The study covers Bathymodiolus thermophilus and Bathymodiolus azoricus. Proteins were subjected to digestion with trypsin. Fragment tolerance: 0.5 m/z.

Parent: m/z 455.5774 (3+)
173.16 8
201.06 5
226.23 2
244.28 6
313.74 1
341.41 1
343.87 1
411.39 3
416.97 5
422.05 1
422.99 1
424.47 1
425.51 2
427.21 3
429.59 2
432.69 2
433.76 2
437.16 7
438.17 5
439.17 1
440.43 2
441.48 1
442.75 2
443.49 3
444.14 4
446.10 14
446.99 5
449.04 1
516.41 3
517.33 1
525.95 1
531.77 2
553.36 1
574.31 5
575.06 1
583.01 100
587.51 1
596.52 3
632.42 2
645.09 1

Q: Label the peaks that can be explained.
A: a2 173.16 | b2 201.06 | b4 443.49 | y4 516.41 | y9++ 583.01 | y10++ 632.42

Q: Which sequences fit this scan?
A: TVNKNEYQQIK
Estimated confidence: confident

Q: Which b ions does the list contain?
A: b2 and b4.